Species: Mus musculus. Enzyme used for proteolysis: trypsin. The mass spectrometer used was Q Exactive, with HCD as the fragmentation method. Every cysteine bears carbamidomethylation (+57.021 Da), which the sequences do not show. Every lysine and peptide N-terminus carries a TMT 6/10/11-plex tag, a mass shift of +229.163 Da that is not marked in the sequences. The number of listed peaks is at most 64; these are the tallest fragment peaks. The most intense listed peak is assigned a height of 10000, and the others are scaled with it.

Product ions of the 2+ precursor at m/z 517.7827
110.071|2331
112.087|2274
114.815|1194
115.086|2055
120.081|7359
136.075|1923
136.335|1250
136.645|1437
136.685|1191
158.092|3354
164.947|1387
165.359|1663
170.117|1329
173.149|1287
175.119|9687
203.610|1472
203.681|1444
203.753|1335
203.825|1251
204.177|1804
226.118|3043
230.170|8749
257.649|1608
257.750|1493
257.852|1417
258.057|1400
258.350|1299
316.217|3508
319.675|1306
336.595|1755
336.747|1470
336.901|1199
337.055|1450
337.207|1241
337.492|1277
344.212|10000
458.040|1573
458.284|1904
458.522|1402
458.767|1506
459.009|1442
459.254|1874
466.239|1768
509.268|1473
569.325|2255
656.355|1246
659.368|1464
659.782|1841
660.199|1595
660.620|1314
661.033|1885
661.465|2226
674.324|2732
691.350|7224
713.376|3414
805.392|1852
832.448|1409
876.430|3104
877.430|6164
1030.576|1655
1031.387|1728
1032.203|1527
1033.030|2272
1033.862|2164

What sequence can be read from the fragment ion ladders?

With m/z 517.7827 and charge 2+, the precursor has a neutral mass of 1033.551 Da.

Reading the y ions from the C-terminus, with water plus a proton (19.018) as the start:
y1 175.119: +156.101 = R
y ion 466.239: +291.120 = a gap that fits Q + Y (order open)
y ion 691.350: +225.111 = a gap that fits P + Q (order open)
Delta (MH+ - last y): 343.21 = N with the terminal +229.16

b series, N-terminal residue first, counted from a proton (1.007):
b1 344.212: +343.205 = N with the terminal +229.16
b3 569.325: +225.113 = a gap that fits P + Q (order open)
b4 656.355: +87.030 = S
b5 713.376: +57.021 = G
Gap between the last b ion and the whole peptide (MH+, less water): 303.17 = a gap that fits F + R (order open)

From b 713.376, y 175.119 and the neutral mass: 147.07 = F

From these steps alone: N[225.113 Da]SGFR.

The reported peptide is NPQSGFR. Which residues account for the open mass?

PQ weighs 225.111, for the gap of 225.113.
Peptide mass: 1033.551 Da (calculated).

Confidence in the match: probable
Assignments: 112.087 is R-17 immonium, 120.081 is F immonium, 158.092 is y1-17, 175.119 is y1, 230.170 is cleaved tag, 316.217 is a1, 344.212 is b1, 466.239 is y4, 509.268 is precursor-17(2+), 569.325 is b3, 656.355 is b4, 674.324 is y6-17, 691.350 is y6, 713.376 is b5